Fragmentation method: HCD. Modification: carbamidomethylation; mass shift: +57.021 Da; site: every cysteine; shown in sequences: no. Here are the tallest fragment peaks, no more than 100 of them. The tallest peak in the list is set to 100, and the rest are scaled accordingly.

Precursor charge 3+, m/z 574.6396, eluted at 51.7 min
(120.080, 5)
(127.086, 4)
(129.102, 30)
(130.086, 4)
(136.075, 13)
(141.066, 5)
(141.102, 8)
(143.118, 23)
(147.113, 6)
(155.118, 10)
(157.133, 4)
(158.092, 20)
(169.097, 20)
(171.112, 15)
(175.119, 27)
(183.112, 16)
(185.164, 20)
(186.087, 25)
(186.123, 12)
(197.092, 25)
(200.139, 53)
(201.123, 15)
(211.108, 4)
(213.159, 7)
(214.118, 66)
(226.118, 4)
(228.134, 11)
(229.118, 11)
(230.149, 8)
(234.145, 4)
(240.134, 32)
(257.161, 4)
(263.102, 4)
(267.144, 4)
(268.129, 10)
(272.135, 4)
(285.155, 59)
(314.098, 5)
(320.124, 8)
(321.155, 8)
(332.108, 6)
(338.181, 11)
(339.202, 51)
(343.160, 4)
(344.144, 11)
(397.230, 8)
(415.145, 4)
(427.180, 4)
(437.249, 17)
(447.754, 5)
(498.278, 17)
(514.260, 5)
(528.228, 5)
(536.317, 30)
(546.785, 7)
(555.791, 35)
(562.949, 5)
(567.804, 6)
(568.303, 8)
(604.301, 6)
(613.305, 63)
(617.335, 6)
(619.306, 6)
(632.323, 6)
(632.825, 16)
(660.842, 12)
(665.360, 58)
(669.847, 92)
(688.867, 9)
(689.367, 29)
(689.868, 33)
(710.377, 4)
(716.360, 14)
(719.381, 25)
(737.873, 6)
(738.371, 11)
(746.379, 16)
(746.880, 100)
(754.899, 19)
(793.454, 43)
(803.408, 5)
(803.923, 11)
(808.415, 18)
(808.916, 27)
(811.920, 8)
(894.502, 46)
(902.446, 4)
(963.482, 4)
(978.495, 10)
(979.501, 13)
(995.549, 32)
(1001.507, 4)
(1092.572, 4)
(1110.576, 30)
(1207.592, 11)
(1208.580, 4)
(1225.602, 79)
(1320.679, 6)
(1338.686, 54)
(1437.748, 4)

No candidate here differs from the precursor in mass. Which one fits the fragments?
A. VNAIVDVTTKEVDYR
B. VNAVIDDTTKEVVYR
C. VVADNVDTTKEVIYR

Chosen: B (VNAVIDDTTKEVVYR). Match counts for b and y ions: 12 for A, 23 for B and 3 for C.

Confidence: 99%
Assigned peaks: y1 175.12 | y2 338.18 | y3 437.25 | y4 536.32 | y5 665.36 | y6 793.45 | y6^2 397.23 | y7 894.50 | y7^2 447.75 | y8 995.55 | y8^2 498.28 | y9 1110.58 | y9^2 555.79 | y10 1225.60 | y10^2 613.31 | y11 1338.69 | y11^2 669.85 | y12 1437.75 | y12^2 719.38 | y13^2 754.90 | y14^2 811.92 | b2 214.12 | b3 285.16 | y1-NH3 158.09 | y2-NH3 321.16 | y9-H2O 1092.57 | y9-H2O^2 546.79 | y10-H2O 1207.59 | y10-NH3 1208.58 | y10-H2O^2 604.30 | y11-H2O 1320.68 | y11-H2O^2 660.84 | y12-H2O^2 710.38 | y13-NH3^2 746.38 | y14-NH3^2 803.41 | b2-NH3 197.09 | b3-H2O 267.14 | b3-NH3 268.13 | a2 186.12 | a3 257.16 | internal AV-CO 143.12 | internal AV 171.11 | internal VI-CO 185.16 | internal NA 186.09 | internal ID-CO 201.12 | internal VI 213.16 | internal ID 229.12 | internal TK 230.15 | internal DDT-H2O 314.10 | internal DDT 332.11 | internal IDD 344.14 | Imm-Y 136.08